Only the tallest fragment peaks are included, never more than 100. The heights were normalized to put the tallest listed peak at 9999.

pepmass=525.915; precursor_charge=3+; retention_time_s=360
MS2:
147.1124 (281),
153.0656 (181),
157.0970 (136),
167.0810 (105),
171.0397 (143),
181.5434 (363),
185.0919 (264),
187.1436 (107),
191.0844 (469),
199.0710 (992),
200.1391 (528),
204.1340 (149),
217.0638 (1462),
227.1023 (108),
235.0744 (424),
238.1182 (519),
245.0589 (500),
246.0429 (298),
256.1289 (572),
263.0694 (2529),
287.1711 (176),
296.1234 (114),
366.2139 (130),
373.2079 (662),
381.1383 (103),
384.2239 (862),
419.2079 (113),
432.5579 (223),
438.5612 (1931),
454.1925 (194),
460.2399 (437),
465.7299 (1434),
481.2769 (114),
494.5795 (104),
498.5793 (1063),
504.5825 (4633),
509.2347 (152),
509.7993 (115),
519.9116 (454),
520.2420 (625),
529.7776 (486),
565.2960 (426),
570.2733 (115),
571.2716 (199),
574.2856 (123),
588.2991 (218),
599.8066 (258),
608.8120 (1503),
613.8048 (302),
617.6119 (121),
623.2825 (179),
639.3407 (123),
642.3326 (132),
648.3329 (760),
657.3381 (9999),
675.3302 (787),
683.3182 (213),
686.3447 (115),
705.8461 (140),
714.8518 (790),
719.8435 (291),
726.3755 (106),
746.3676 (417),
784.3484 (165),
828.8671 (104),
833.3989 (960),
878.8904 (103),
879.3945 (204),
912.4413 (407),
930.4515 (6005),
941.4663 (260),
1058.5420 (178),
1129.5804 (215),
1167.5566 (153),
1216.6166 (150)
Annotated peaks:
- y13++, 657.34
- y9, 930.45
- parent-CH4SO+++, 504.58
- b2, 263.07
- y13+++, 438.56
- y12++, 608.81
- y9++, 465.73
- b2-CH4SO, 199.07
- y8, 833.40
- int(PSAK), 384.22
- y14++, 714.85
- y6, 675.33
- y13-H2O++, 648.33
- y3, 373.21
- parent-NH3+++, 520.24
- int(PSA), 256.13
- int(AK), 200.14
- int(PSA-H2O), 238.12
- b2-H2O, 245.06
- y10++, 529.78
- parent-H2O+++, 519.91
- y4, 460.24
- y11++, 565.30
- a2, 235.07
- y7, 746.37
- y9-H2O, 912.44
- y1, 147.11
- int(PS), 185.09
- y12-H2O++, 599.81
- y5, 588.30
- y11, 1129.58
- y5-NH3, 571.27
- b5-CH4SO, 454.19
- y10, 1058.54
- int(SAK), 287.17
- y12, 1216.62
- y14-H2O++, 705.85
- int(PS-CO), 157.10
- b3-CH4SO, 296.12
- int(PSAKP), 481.28
- int(PE), 227.10
- int(PS-H2O), 167.08
Top hit: M[Oxidation]DPSAKPSASQSPEK
ID confidence: 0.99
Mods: oxidation on M1 | Calculated monoisotopic mass: 1574.7246 Da | Explained intensity: 84% | Backbone bonds with an ion: 13 of 14 | Organism: Homo sapiens | Measured neutral mass: 1574.723 Da | Order not fixed by the main ion series: P13-E14

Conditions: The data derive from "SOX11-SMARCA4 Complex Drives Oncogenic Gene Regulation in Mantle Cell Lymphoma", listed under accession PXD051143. Organism: Homo sapiens. Experimental condition: strain: JVM2; material: nuclear protein extract; genotype: BioID2-SOX11 fusion; treatment: doxycycline 0.1 ug/mL and biotin 50 uM; time: 24 h; extract: streptavidin pull-down of biotinylated proteins. Proteolytic enzyme: trypsin. How were the spectra acquired? On Orbitrap Fusion Lumos, using HCD.